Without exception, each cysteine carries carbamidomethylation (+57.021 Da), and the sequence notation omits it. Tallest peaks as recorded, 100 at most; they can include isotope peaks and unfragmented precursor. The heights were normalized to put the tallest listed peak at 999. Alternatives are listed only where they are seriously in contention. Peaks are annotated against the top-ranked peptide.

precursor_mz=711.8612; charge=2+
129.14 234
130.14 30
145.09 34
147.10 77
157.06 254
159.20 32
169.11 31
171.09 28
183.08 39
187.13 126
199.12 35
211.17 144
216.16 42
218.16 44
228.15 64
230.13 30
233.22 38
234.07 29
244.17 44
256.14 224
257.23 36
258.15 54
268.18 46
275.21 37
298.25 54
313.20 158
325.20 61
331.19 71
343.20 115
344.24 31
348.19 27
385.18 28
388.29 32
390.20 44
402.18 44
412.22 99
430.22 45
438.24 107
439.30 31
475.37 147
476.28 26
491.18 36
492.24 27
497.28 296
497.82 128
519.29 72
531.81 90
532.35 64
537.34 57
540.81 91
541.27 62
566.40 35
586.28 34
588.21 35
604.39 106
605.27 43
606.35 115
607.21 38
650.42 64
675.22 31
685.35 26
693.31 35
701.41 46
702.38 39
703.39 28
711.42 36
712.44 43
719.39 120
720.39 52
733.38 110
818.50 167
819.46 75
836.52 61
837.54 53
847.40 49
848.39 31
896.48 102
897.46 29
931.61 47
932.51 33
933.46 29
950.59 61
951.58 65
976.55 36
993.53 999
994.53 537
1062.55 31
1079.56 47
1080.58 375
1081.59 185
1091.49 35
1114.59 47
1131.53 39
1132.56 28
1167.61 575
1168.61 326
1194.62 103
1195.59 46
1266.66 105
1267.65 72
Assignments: 147.10 -> y(1), 275.21 -> y(2), 388.29 -> y(3), 475.37 -> y(4), 604.39 -> y(5), 733.38 -> y(6), 896.48 -> y(7), 993.53 -> y(8), 497.28 -> y(8)(2+), 1080.58 -> y(9), 540.81 -> y(9)(2+), 1167.61 -> y(10), 1266.66 -> y(11), 157.06 -> b(2), 256.14 -> b(3), 343.20 -> b(4), 430.22 -> b(5), 819.46 -> b(8), 258.15 -> y(2)-NH3, 976.55 -> y(8)-NH3, 1062.55 -> y(9)-H2O, 531.81 -> y(9)-H2O(2+), 325.20 -> b(4)-H2O, 412.22 -> b(5)-H2O, 228.15 -> a(3), 402.18 -> a(5), 129.14 -> a(2) or y(1)-H2O, 476.28 -> y(4) 13C, 605.27 -> y(5) 13C, 897.46 -> y(7) 13C, 994.53 -> y(8) 13C, 1081.59 -> y(9) 13C, 1168.61 -> y(10) 13C, 1267.65 -> y(11) 13C
Leading candidate: GVVSSPYEESIQK (0.99)
Modifications: none | Formula: C62H99N15O23 | Monoisotopic mass: 1421.7038 Da | Intensity explained: 62% | Bonds covered: 11 of 12 | Taxon: Nitrosopumilus maritimus | Order not shown by the fragments: G1-V2

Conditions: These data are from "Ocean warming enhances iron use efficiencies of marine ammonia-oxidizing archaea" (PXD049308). Species: Nitrosopumilus maritimus SCM1. Sample details: strain: SCM1; material: whole cells; medium: trace metal clean medium with 1 mM ammonia. Digested with trypsin. Mass spectrometer: Orbitrap Fusion. Low-resolution MS/MS; allow 0.5 m/z on fragment masses.